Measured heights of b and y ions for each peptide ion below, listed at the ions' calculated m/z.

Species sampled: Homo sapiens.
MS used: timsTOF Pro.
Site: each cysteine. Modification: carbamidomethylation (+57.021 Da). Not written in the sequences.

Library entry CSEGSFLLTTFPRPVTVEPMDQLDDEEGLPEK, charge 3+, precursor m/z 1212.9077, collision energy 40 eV
mass=373.208;height=100 <y3>
mass=377.113;height=30 <b3>
mass=434.134;height=27 <b4>
mass=521.166;height=28 <b5>
mass=543.314;height=21 <y5>
mass=668.234;height=21 <b6>
mass=672.356;height=17 <y6>
mass=781.319;height=31 <b7>
mass=801.399;height=22 <y7>
mass=808.361;height=36 <y14²⁺>
mass=894.403;height=19 <b8>
mass=916.426;height=29 <y8>
mass=922.417;height=19 <y16²⁺>
mass=995.450;height=34 <b9>
mass=1011.504;height=69 <b18²⁺>
mass=1031.453;height=40 <y9>
mass=1096.498;height=32 <b10>
mass=1125.550;height=12 <b20²⁺>
mass=1144.537;height=25 <y10>
mass=1149.052;height=31 <y20²⁺>
mass=1183.064;height=35 <b21²⁺>
mass=1197.578;height=47 <y21²⁺>
mass=1243.566;height=11 <b11>
mass=1272.595;height=43 <y11>
mass=1321.636;height=16 <y23²⁺>
mass=1372.160;height=34 <y24²⁺>
mass=1387.622;height=8 <y12>
mass=1485.244;height=18 <y26²⁺>
mass=1615.716;height=22 <y14>
mass=1632.757;height=43 <b29²⁺>
mass=1692.841;height=25 <b15>

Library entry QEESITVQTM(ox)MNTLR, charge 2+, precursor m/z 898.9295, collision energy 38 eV
mass=387.151;height=49 <b3>
mass=587.267;height=65 <b5>
mass=634.334;height=36 <y5>
mass=688.315;height=34 <b6>
mass=781.370;height=14 <y6>
mass=787.383;height=26 <b7>
mass=882.417;height=100 <y7>
mass=915.442;height=18 <b8>
mass=1010.476;height=14 <y8>
mass=1163.525;height=31 <b10>
mass=1210.592;height=40 <y10>
mass=1410.708;height=53 <y12>

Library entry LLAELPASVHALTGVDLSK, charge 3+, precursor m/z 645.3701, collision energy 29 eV
mass=227.175;height=18 <b2>
mass=298.213;height=19 <b3>
mass=347.229;height=14 <y3>
mass=427.255;height=25 <b4>
mass=462.256;height=28 <y4>
mass=540.339;height=19 <b5>
mass=551.816;height=18 <b11²⁺>
mass=618.346;height=18 <y6>
mass=649.359;height=18 <y13²⁺>
mass=697.886;height=100 <y14²⁺>
mass=708.429;height=23 <b7>
mass=719.393;height=13 <y7>
mass=754.428;height=41 <y15²⁺>
mass=818.949;height=25 <y16²⁺>
mass=832.477;height=2 <y8>
mass=854.467;height=32 <y17²⁺>
mass=894.529;height=5 <b9>
mass=903.515;height=13 <y9>
mass=911.009;height=18 <y18²⁺>
mass=1040.573;height=16 <y10>
mass=1139.642;height=7 <y11>
mass=1297.711;height=13 <y13>
mass=1394.764;height=5 <y14>

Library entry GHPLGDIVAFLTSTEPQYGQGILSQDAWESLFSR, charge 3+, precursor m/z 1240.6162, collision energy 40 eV
mass=409.219;height=54 <y3>
mass=738.378;height=42 <y6>
mass=769.896;height=52 <b15²⁺>
mass=789.425;height=100 <b8>
mass=860.462;height=77 <b9>
mass=897.444;height=35 <y16²⁺>
mass=963.983;height=86 <b18²⁺>
mass=978.976;height=79 <y17²⁺>
mass=995.495;height=70 <y8>
mass=1091.532;height=53 <y19²⁺>
mass=1110.521;height=38 <y9>
mass=1141.576;height=60 <b22²⁺>
mass=1156.053;height=92 <y20²⁺>
mass=1241.634;height=78 <b24²⁺>
mass=1491.735;height=65 <b28²⁺>
mass=1538.785;height=50 <b15>

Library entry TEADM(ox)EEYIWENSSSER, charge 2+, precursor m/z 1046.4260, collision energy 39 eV
mass=565.258;height=75 <y5>
mass=679.301;height=59 <y6>
mass=822.282;height=100 <b7>
mass=985.346;height=54 <b8>
mass=994.422;height=92 <y8>
mass=1098.430;height=23 <b9>
mass=1107.506;height=87 <y9>

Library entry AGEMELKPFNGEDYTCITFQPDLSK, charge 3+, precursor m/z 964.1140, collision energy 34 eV
mass=258.108;height=87 <b3>
mass=389.149;height=48 <b4>
mass=462.256;height=46 <y4>
mass=518.192;height=34 <b5>
mass=524.787;height=93 <y9²⁺>
mass=559.309;height=100 <y5>
mass=604.803;height=82 <y10²⁺>
mass=631.276;height=78 <b6>
mass=655.326;height=81 <y11²⁺>
mass=687.367;height=83 <y6>
mass=709.816;height=74 <b13²⁺>
mass=759.371;height=65 <b7>
mass=791.348;height=69 <b14²⁺>
mass=834.436;height=65 <y7>
mass=841.872;height=65 <b15²⁺>
mass=887.404;height=61 <y15²⁺>
mass=921.887;height=43 <b16²⁺>
mass=935.483;height=56 <y8>
mass=978.429;height=8 <b17²⁺>
mass=1048.567;height=62 <y9>
mass=1066.486;height=61 <y18²⁺>
mass=1130.533;height=75 <y19²⁺>
mass=1166.517;height=72 <b20²⁺>
mass=1208.598;height=45 <y10>
mass=1372.615;height=43 <b24²⁺>
mass=1418.626;height=22 <b13>

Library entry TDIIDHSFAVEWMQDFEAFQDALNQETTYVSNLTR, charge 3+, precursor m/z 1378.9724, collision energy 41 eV
mass=590.326;height=100 <y5>
mass=689.394;height=35 <y6>
mass=929.436;height=79 <b8>
mass=1000.473;height=15 <b9>
mass=1000.490;height=51 <y17²⁺>
mass=1099.542;height=53 <b10>
mass=1183.595;height=32 <y10>
mass=1206.036;height=33 <b20²⁺>
mass=1228.584;height=38 <b11>
mass=1355.610;height=45 <b23²⁺>
mass=1425.697;height=13 <y12>
mass=1454.166;height=53 <y24²⁺>

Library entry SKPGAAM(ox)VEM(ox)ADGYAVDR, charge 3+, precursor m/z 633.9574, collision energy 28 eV
mass=290.146;height=37 <y2>
mass=330.163;height=95 <b7²⁺>
mass=389.214;height=72 <y3>
mass=444.218;height=55 <b9²⁺>
mass=460.251;height=89 <y4>
mass=507.221;height=76 <y9²⁺>
mass=512.283;height=46 <b6>
mass=517.736;height=58 <b10²⁺>
mass=553.254;height=52 <b11²⁺>
mass=571.743;height=55 <y10²⁺>
mass=610.768;height=48 <b12²⁺>
mass=623.315;height=68 <y5>
mass=659.318;height=35 <b7>
mass=680.336;height=63 <y6>
mass=694.795;height=57 <y12²⁺>
mass=756.329;height=14 <b15²⁺>
mass=758.387;height=52 <b8>
mass=795.363;height=55 <y7>
mass=842.869;height=100 <y16²⁺>
mass=866.400;height=38 <y8>
mass=887.429;height=39 <b9>
mass=1013.436;height=5 <y9>
mass=1034.464;height=49 <b10>
mass=1105.502;height=14 <b11>
mass=1142.478;height=32 <y10>

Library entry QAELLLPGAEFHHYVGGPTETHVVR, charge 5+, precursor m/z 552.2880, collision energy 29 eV
mass=510.315;height=71 <y4>
mass=611.362;height=65 <y5>
mass=995.527;height=86 <y9>
mass=1009.510;height=85 <b19²⁺>
mass=1052.548;height=86 <y10>
mass=1151.617;height=68 <y11>
mass=1314.680;height=100 <y12>

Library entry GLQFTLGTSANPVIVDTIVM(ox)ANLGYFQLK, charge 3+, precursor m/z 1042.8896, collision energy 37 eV
mass=260.197;height=53 <y2>
mass=446.240;height=100 <b4>
mass=535.324;height=43 <y4>
mass=660.372;height=56 <b6>
mass=1076.080;height=20 <y19²⁺>
mass=1090.553;height=54 <b11>
mass=1200.608;height=22 <y10>

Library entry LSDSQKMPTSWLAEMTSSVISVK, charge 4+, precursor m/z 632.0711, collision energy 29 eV
mass=576.302;height=22 <y11²⁺>
mass=631.298;height=12 <b11²⁺>
mass=632.844;height=29 <y12²⁺>
mass=659.336;height=33 <b6>
mass=725.884;height=100 <y13²⁺>
mass=790.376;height=19 <b7>
mass=868.450;height=26 <y16²⁺>
mass=887.429;height=41 <b8>

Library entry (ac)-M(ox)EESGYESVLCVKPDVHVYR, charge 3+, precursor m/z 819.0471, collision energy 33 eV
mass=319.096;height=97 <b2>
mass=338.182;height=100 <y2>
mass=443.233;height=40 <y7²⁺>
mass=448.138;height=57 <b3>
mass=507.280;height=14 <y8²⁺>
mass=535.170;height=81 <b4>
mass=693.372;height=39 <y11²⁺>
mass=742.906;height=68 <y12²⁺>
mass=755.255;height=41 <b6>
mass=785.842;height=22 <b13²⁺>
mass=786.422;height=60 <y13²⁺>
mass=850.943;height=76 <y14²⁺>
mass=884.298;height=31 <b7>
mass=885.458;height=51 <y7>
mass=932.475;height=32 <y15²⁺>
mass=960.985;height=93 <y16²⁺>
mass=1004.501;height=37 <y17²⁺>
mass=1013.553;height=39 <y8>
mass=1069.023;height=53 <y18²⁺>
mass=1112.621;height=29 <y9>
mass=1133.544;height=47 <y19²⁺>
mass=1385.736;height=33 <y11>